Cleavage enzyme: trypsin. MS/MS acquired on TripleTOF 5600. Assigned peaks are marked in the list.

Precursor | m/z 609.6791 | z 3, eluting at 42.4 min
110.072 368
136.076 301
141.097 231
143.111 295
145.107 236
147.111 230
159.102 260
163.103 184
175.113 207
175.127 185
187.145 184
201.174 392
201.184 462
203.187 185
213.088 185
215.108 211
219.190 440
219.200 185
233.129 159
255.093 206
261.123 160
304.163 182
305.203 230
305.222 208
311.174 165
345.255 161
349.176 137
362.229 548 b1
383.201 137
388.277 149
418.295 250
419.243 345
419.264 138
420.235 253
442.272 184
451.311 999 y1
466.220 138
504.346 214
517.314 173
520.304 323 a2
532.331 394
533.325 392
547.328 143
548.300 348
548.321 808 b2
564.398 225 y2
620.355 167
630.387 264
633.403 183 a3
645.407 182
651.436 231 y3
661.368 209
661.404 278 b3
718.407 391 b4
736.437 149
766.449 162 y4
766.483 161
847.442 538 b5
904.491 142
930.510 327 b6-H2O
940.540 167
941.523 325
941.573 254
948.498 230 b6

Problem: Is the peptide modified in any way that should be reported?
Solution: Yes (an iTRAQ 8-plex tag on the N-terminus and an iTRAQ 8-plex tag on K11).

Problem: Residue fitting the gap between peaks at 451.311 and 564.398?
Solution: Difference 113.087, in line with leucine or isoleucine (L/I) (residue mass 113.084).

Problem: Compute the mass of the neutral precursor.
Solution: 1826.015 Da [(m/z − 1.00728) × 3].

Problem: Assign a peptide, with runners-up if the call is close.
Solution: (itraq8)-GWIGETIDSIK(itraq8)
Certainty: 0.99

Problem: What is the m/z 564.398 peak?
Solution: That's y2 at m/z 564.398, in other words the last 2 residues (IK), charge 1+.